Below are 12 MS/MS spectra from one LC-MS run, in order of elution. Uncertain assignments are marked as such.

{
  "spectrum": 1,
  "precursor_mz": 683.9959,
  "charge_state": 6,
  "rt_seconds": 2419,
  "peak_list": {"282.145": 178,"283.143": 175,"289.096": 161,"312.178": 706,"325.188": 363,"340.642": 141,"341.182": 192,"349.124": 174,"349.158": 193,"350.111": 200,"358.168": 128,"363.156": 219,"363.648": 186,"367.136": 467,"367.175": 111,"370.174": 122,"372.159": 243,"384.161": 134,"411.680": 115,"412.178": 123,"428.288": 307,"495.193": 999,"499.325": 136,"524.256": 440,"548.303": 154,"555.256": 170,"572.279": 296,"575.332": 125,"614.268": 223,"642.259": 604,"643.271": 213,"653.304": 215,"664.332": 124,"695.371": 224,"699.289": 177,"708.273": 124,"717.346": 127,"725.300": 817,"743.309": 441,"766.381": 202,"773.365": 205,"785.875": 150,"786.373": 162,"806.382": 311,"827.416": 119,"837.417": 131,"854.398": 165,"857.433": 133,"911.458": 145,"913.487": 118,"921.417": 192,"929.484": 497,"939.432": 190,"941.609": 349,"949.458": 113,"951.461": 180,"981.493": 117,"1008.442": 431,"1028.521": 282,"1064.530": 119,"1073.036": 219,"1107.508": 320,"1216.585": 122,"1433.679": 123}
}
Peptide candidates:
1. NHDQFTPVFNTSAQTQHPNIIHHDQNFPHFSNVTK isolated at M+1, moderate, 75%
2. NHDQFTPVFN(+0.98)TSAQTQHPNIIHHDQNFPHFSNVTK, very low, 10%
Annotated peaks (first sequence): 325.188 [int PNI], 349.124 [b3-H2O], 350.111 [b3-NH3], 363.156 [b6-H2O^2], 363.648 [b6-NH3^2], 367.136 [b3], 367.175 [int TQH], 372.159 [b6^2], 411.680 [b7-H2O^2], 412.178 [b7-NH3^2], 495.193 [b4], 524.256 [y13^3], 548.303 [y5], 575.332 [int PNIIH], 614.268 [a5], 642.259 [b5], 695.371 [y6], 717.346 [y12^2], 725.300 [b6-H2O], 743.309 [b6], 785.875 [y13^2], 786.373 [y13^2 13C], 854.398 [y14^2], 921.417 [b8-H2O], 929.484 [y8], 939.432 [b8], 1064.530 [y18-NH3^2], 1073.036 [y18^2], 1433.679 [y12]

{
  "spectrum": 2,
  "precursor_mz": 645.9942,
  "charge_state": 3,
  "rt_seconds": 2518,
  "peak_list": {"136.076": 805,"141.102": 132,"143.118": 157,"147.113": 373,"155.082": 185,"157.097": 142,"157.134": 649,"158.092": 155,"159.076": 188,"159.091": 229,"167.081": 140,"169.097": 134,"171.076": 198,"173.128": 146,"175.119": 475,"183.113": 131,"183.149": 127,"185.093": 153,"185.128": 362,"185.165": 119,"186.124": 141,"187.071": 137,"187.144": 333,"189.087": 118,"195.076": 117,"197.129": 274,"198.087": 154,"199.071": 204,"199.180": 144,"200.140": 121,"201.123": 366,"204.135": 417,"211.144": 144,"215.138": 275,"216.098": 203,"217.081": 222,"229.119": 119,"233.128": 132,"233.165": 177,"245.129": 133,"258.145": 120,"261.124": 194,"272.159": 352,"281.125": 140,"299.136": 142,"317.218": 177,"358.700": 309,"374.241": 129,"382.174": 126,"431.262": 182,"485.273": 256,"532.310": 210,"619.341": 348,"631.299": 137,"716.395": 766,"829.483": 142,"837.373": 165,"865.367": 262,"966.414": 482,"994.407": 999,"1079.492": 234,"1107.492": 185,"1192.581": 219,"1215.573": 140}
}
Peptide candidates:
1. ASQLQEGEEILPSTGGIGK plus a sodium ion in place of a proton (+21.982 Da), site not determined, high, 90%
Annotated peaks: 147.113 [y1], 159.076 [b2], 186.124 [y2-H2O], 198.087 [int TGG-H2O], 204.135 [y2], 216.098 [int TGG], 258.145 [y6-NH3^2], 317.218 [y3], 358.700 [y8^2], 374.241 [y4], 431.262 [y5], 532.310 [y6], 619.341 [y7], 716.395 [y8], 829.483 [y9], 837.373 [a8], 865.367 [b8], 966.414 [a9], 994.407 [b9], 1079.492 [a10], 1107.492 [b10]

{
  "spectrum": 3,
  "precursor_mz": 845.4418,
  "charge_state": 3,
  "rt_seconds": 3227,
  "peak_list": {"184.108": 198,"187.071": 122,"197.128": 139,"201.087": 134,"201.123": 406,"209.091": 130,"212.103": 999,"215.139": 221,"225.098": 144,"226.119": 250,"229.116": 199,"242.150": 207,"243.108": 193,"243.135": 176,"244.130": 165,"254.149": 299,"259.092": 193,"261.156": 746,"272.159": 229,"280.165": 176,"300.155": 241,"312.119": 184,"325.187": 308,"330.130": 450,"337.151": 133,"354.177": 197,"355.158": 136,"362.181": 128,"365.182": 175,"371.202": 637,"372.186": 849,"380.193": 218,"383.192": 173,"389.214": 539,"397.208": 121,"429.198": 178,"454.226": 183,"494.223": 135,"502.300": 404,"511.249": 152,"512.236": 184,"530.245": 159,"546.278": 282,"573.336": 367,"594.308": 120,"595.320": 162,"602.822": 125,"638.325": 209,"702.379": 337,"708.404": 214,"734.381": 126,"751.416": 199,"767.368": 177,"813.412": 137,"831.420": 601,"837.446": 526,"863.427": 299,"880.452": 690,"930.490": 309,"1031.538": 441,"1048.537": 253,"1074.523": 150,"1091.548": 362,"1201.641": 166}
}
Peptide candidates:
1. ISK(+43.01)EHLEPNLEGLTVEEAIQNK, high, 85%
Calculated monoisotopic mass: 2533.3024 Da
Annotated peaks: 184.108 [int PN-CO], 187.071 [int EG], 197.128 [int LT-H2O], 201.087 [int EA], 201.123 [b2], 212.103 [int PN], 215.139 [int LT], 242.150 [int IQ], 243.108 [int QN], 243.135 [int LE], 244.130 [y2-NH3], 254.149 [int GLT-H2O], 259.092 [int EE], 261.156 [y2], 272.159 [int GLT], 300.155 [int LEG], 312.119 [int EEA-H2O], 325.187 [int PNL], 330.130 [int EEA], 362.181 [int EHL-H2O], 371.202 [y3-H2O], 372.186 [y3-NH3], 380.193 [int EHL], 389.214 [y3], 429.198 [int VEEA], 502.300 [y4], 511.249 [int PNLEG], 546.278 [b9^2], 573.336 [y5], 594.308 [b10-NH3^2], 602.822 [b10^2], 638.325 [b5], 702.379 [y6], 734.381 [b6-NH3], 751.416 [b6], 813.412 [y7-H2O], 831.420 [y7], 863.427 [b7-NH3], 880.452 [b7], 930.490 [y8], 1031.538 [y9], 1074.523 [b9-NH3], 1091.548 [b9], 1201.641 [y11]

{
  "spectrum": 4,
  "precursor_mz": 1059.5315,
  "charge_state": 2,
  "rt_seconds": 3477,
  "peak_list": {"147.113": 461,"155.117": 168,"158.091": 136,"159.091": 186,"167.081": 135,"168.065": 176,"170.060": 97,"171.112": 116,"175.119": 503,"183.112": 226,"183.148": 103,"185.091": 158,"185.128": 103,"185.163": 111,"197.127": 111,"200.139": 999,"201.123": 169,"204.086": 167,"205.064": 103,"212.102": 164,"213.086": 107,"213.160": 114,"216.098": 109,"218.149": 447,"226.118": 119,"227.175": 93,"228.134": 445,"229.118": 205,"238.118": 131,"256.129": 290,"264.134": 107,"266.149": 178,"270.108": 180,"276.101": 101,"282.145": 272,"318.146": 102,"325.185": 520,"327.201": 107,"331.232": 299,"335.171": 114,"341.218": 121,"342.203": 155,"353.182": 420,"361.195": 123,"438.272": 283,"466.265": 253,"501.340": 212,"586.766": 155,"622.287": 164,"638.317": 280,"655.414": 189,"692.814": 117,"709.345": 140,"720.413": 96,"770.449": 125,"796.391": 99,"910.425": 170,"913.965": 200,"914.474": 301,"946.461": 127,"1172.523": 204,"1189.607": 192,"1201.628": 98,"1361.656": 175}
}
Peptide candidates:
1. NLPPSALGDASNFDAM(+15.99)GLLAK, low, 45%
Annotated peaks: 147.113 [y1], 200.139 [a2], 201.123 [y2-NH3], 218.149 [y2], 228.134 [b2], 238.118 [int PSA-H2O], 256.129 [int PSA], 264.134 [int PPS-H2O], 276.101 [int AM(+15.99)G], 282.145 [int PPS], 318.146 [int M(+15.99)GL], 325.185 [b3], 331.232 [y3], 353.182 [int PPSA], 466.265 [int PPSAL], 501.340 [y5], 655.414 [y7-CH4SO], 796.391 [y16-H2O^2]

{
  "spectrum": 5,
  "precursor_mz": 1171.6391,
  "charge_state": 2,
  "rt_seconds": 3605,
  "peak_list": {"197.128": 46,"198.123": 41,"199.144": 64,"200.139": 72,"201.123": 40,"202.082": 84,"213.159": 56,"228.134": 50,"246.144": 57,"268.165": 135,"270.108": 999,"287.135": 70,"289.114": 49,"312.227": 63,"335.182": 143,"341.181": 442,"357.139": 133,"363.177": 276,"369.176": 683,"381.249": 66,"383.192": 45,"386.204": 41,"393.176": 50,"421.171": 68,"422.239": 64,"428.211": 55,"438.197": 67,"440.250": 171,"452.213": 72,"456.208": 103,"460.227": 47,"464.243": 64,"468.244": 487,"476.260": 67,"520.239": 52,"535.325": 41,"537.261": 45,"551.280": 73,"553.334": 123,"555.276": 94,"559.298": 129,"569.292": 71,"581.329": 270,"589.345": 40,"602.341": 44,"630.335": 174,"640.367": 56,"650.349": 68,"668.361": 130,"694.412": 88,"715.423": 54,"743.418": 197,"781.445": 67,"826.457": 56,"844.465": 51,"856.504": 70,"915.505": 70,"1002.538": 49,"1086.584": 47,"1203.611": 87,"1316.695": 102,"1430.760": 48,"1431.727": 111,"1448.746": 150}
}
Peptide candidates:
1. LSPGDVVIIPAGHPVAITASSNLN, high, 90%
Calculated monoisotopic mass: 2341.2642 Da; Specificity: one end was not made by the enzyme
Annotated peaks: 201.123 [b2], 228.134 [y2-H2O], 246.144 [y2], 452.213 [b5-H2O], 551.280 [b6-H2O], 569.292 [b6], 640.367 [a7], 650.349 [b7-H2O], 668.361 [b7], 781.445 [b8], 1086.584 [y11], 1431.727 [y15-NH3], 1448.746 [y15]

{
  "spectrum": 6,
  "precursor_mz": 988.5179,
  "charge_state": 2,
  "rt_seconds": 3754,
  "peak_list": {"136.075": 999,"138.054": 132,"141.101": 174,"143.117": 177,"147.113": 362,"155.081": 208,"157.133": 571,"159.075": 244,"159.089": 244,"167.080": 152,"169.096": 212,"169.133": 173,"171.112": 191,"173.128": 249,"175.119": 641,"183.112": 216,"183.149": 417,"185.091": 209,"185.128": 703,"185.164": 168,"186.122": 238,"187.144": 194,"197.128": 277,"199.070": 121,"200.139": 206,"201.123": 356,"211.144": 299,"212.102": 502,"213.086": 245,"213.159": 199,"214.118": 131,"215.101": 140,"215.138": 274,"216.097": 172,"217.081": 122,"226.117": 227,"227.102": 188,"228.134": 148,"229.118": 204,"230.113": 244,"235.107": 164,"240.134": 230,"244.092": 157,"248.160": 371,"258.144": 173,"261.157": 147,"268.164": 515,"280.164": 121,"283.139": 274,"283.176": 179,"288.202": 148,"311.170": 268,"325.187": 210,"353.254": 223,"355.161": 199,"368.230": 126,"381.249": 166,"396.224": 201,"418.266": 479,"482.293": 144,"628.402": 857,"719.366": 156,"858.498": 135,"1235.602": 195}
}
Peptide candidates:
1. ALAGTVDIDFDTEPIGITK, high, 85%
Calculated monoisotopic mass: 1975.0150 Da; Specificity: one end was not made by the enzyme
Annotated peaks: 147.113 [y1], 157.133 [a2], 185.128 [b2], 212.102 [int AGT-H2O], 230.113 [int AGT], 240.134 [int GTV-H2O], 248.160 [y2], 258.144 [int GTV], 268.164 [int PIG], 381.249 [int PIGI], 396.224 [b5-H2O], 418.266 [y4], 482.293 [int PIGIT], 628.402 [y6], 858.498 [y8], 1235.602 [y11]

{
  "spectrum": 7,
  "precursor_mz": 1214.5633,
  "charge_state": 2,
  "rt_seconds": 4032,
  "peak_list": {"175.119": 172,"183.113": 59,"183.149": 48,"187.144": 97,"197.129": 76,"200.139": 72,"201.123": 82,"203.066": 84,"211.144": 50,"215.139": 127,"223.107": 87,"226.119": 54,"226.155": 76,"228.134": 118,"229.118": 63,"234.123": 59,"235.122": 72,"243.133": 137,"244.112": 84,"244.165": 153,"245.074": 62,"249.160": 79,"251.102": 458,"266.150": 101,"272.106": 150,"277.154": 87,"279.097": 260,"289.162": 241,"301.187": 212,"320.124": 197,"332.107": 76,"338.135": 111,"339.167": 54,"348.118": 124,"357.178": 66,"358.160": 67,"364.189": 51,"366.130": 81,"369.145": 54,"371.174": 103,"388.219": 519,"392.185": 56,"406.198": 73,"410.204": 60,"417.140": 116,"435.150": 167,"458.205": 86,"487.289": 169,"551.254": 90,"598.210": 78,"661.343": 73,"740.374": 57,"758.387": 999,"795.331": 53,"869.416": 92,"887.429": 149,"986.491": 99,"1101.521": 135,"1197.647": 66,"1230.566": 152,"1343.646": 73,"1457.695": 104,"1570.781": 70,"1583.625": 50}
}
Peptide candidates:
1. DYSSYLELNLEDVEPC(+71.04)VSGPK, moderate, 75%
Annotated peaks: 200.139 [int LN-CO], 201.123 [int VE-CO], 215.139 [int LE-CO], 226.155 [y2-H2O], 228.134 [int LN], 229.118 [int VE], 243.133 [int LE], 244.112 [int PC(+71.04)-CO], 244.165 [y2], 249.160 [int YL-CO], 251.102 [a2], 272.106 [int PC(+71.04)], 277.154 [int YL], 279.097 [b2], 301.187 [y3], 338.135 [a3], 339.167 [int ELN-H2O], 348.118 [b3-H2O], 357.178 [int ELN], 358.160 [int LED], 364.189 [int SYL], 366.130 [b3], 371.174 [int PC(+71.04)V], 388.219 [y4], 406.198 [int YLE], 435.150 [b4-H2O], 458.205 [int PC(+71.04)VS], 487.289 [y5], 598.210 [b5-H2O], 740.374 [y7-H2O], 758.387 [y7], 869.416 [y8-H2O], 887.429 [y8], 986.491 [y9], 1101.521 [y10], 1230.566 [y11], 1343.646 [y12], 1457.695 [y13], 1570.781 [y14]

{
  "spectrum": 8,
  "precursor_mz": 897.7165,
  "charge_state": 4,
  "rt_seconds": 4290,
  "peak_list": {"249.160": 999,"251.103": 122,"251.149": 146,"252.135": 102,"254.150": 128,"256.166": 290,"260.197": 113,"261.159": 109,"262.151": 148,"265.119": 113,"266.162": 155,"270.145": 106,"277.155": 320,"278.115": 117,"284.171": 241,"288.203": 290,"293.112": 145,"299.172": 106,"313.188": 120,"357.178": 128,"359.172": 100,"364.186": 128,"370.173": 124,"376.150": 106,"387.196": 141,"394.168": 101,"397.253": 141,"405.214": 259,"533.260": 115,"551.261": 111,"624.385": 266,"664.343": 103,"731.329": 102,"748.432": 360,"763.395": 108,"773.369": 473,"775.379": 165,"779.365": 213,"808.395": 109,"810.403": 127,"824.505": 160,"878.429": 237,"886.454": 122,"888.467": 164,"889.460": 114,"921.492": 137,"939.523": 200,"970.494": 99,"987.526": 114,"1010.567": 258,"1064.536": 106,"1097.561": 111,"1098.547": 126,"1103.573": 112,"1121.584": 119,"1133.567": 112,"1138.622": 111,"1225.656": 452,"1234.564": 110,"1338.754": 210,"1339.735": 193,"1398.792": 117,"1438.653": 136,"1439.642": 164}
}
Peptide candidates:
1. YLQINTAHPNPDYSSAISYLISQADSIGGILHK isolated at M+1, moderate, 80%
Annotated peaks: 249.160 [a2], 266.162 [y2-H2O], 277.155 [b2], 284.171 [y2], 364.186 [int ISY], 376.150 [int PDY], 387.196 [b3-H2O], 397.253 [y3], 405.214 [b3], 624.385 [y6], 824.505 [y8], 939.523 [y9], 1010.567 [y10], 1103.573 [y21-NH3^2], 1121.584 [y11-NH3], 1138.622 [y11], 1225.656 [y12], 1338.754 [y13]

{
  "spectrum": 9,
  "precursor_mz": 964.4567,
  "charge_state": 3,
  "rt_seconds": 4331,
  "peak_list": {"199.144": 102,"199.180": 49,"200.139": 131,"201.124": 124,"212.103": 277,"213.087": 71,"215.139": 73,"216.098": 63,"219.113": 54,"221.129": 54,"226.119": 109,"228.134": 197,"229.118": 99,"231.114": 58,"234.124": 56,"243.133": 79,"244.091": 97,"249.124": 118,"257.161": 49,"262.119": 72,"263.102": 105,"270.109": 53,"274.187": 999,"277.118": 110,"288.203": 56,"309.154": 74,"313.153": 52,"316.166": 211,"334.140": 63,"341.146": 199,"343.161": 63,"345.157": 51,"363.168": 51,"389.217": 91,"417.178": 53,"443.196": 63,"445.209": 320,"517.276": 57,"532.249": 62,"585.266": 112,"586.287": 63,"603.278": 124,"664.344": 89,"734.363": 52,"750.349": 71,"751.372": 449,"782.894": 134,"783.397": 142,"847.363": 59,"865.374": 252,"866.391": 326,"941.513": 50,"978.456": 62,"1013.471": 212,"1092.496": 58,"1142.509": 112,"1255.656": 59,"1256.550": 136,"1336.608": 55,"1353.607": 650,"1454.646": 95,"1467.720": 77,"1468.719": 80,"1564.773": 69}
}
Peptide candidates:
1. VVPAFESAFDLNFTPNEFDSFQDVR, very high, 99%
Calculated monoisotopic mass: 2890.3450 Da; Specificity: one end was not made by the enzyme
Annotated peaks: 199.144 [b2], 200.139 [int LN-CO], 201.124 [int DL-CO], 212.103 [int PN], 216.098 [int NE-CO], 219.113 [int AF], 221.129 [int FT-CO], 228.134 [int LN], 229.118 [int DL], 231.114 [int FT-H2O], 234.124 [int NF-CO], 244.091 [int NE], 249.124 [int FT], 257.161 [y2-NH3], 262.119 [int NF], 263.102 [int FD], 274.187 [y2], 277.118 [int FE], 313.153 [int TPN], 316.166 [int PAF], 334.140 [int AFD], 341.146 [int PNE], 343.161 [int DLN], 345.157 [int NFT-H2O], 363.168 [int NFT], 389.217 [y3], 445.209 [int PAFE], 517.276 [y4], 603.278 [int PAFESA], 664.344 [y5], 751.372 [y6], 783.397 [b8-H2O], 866.391 [y7], 1013.471 [y8], 1142.509 [y9], 1256.550 [y10], 1353.607 [y11], 1454.646 [y12]

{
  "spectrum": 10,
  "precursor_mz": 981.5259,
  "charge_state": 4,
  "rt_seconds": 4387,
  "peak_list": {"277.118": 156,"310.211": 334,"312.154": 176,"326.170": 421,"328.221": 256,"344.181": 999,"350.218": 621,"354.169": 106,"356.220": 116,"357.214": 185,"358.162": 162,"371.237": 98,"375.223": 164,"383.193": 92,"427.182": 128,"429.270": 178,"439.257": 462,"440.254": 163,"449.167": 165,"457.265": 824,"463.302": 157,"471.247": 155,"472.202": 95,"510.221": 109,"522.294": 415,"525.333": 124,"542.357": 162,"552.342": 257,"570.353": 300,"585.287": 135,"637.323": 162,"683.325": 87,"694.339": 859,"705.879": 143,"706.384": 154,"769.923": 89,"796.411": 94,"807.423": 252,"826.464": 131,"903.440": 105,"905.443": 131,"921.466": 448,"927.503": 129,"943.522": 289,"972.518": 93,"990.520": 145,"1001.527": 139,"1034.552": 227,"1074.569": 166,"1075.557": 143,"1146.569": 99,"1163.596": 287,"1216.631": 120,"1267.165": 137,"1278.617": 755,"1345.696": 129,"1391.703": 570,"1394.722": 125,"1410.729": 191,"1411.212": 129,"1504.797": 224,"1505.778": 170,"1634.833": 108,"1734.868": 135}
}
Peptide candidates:
1. VHILPVDDTIEGVTGNLFDAYLKPYFLEAYRPVR isolated at M+2, high, 90%
Calculated monoisotopic mass: 3920.0513 Da
Annotated peaks: 350.218 [b3], 371.237 [y3], 463.302 [b4], 705.879 [y11^2], 706.384 [y11^2 13C], 769.923 [y12^2], 826.464 [y13^2], 943.522 [y15^2], 972.518 [b9-H2O], 990.520 [b9], 1074.569 [y17^2], 1216.631 [y20^2], 1267.165 [y21^2], 1410.729 [y11]

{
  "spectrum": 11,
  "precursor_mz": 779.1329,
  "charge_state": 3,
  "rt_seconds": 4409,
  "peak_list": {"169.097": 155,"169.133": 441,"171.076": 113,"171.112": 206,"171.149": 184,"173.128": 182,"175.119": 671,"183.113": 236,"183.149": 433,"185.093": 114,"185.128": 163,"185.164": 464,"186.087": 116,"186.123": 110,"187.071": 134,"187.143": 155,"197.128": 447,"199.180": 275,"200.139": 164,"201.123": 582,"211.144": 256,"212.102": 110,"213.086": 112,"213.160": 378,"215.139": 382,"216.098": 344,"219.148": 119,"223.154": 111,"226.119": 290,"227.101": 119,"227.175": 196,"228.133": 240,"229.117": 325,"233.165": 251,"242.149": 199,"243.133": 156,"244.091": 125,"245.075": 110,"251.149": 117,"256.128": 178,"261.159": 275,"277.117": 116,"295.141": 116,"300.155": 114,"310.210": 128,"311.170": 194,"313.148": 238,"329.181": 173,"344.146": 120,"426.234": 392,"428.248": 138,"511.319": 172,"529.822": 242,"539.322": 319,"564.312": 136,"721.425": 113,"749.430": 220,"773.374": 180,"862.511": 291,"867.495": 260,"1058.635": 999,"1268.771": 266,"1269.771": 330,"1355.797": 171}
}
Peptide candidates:
1. LPTNILSQISPLPVLK(+57.02)EIFR, moderate, 75%
Annotated peaks: 175.119 [y1], 183.149 [a2], 211.144 [b2], 295.141 [int PTN-H2O], 310.210 [int LPV], 311.170 [int TNI-H2O], 313.148 [int PTN], 329.181 [int TNI], 426.234 [b4], 428.248 [int LK(+57.02)E], 529.822 [y8^2], 539.322 [b5], 564.312 [y4], 721.425 [b7-H2O], 749.430 [y5], 862.511 [y6], 867.495 [b8], 1058.635 [y8], 1268.771 [y10], 1269.771 [y10 13C], 1355.797 [y11]

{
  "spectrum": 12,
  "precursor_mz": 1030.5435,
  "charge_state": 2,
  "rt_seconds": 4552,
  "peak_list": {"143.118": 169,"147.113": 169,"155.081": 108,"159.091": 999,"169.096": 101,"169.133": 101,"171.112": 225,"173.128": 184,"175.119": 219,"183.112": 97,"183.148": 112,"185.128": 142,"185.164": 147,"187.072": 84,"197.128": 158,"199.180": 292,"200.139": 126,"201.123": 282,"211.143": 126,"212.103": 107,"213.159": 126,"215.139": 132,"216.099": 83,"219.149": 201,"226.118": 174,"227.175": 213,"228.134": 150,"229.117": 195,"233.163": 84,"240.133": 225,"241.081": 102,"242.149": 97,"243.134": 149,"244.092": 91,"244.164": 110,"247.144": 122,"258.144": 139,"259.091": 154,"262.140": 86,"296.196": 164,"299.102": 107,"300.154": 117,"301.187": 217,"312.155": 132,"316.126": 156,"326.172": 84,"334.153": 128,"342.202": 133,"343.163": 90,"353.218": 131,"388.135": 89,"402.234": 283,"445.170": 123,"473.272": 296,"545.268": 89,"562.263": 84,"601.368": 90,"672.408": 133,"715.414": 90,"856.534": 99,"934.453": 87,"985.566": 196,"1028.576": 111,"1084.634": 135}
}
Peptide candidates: none found

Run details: For digestion, trypsin was used. The fragmentation method was HCD.